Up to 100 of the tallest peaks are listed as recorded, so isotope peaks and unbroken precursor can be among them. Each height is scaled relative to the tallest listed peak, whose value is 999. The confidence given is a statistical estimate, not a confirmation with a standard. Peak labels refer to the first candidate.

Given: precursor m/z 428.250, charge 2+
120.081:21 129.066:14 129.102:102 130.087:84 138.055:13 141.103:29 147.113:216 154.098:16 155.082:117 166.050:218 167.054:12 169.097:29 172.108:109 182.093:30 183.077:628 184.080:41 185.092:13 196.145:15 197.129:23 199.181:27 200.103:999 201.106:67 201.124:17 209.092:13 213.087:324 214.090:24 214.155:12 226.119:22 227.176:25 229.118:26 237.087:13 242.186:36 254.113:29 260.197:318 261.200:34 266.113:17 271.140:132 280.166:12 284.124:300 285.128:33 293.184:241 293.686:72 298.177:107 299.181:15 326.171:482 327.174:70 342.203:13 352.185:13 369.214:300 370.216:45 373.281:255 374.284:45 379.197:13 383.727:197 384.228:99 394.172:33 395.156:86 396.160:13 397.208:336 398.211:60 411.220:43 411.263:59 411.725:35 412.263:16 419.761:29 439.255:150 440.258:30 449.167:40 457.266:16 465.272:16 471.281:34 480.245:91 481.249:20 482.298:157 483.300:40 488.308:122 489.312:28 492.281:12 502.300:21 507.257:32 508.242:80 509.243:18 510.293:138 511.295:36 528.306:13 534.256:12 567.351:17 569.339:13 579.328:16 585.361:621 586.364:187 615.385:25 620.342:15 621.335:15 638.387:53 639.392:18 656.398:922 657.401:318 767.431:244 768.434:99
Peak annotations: y1+ +K 147.113 | y2+ +L 260.197 | y3+ +I 373.281 | y4+ +D 488.308 | y5+ +P 585.361 | y5++ 293.184 | y6+ +A 656.398 | b2+ +AQ 200.103 | b3+ +A 271.140 | y1-H2O+ 129.102 | y1-NH3+ 130.087 | y2-H2O+ 242.186 | y4-NH3+ 471.281 | y5-H2O+ 567.351 | y6-H2O+ 638.387 | y7-NH3+ 767.431 | y7-H2O++ 383.727 | b2-H2O+ 182.093 | b2-NH3+ 183.077 | b3-NH3+ 254.113 | a2+ 172.108 | internal-AP-CO 141.103 | internal-AP 169.097 | internal-PD-CO 185.092 | internal-IL-CO 199.181 | internal-DI-CO 201.124 | internal-PD 213.087 | internal-IL 227.176 | internal-DI 229.118 | internal-APD 284.124 | internal-PDI 326.171 | internal-DIL 342.203 | internal-APDI 397.208 | internal-PDIL 439.255 | b2-NH3+ isotope 184.080 | b2+ isotope 201.106 | internal-PD isotope 214.090 | y2+ isotope 261.200 | internal-APD isotope 285.128 | y5++ isotope 293.686 | internal-PDI isotope 327.174 | y3+ isotope 374.284 | y7-H2O++ isotope 384.228 | internal-APDI isotope 398.211 | internal-PDIL isotope 440.258 | y4+ isotope 489.312 | y5+ isotope 586.364 | y6-H2O+ isotope 639.392 | y6+ isotope 657.401 | y7-NH3+ isotope 768.434
ID: AQAPDILK - very strong
PTMs: none
Molecular formula: C38H66N10O12
Calculated monoisotopic mass: 854.4862 Da
Share of listed intensity explained: 79%
Order not shown by the fragments: A1-Q2

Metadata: Sample details: run type: standard. Peptide fragmentation: HCD. No biological sample was used; the peptides were synthesised.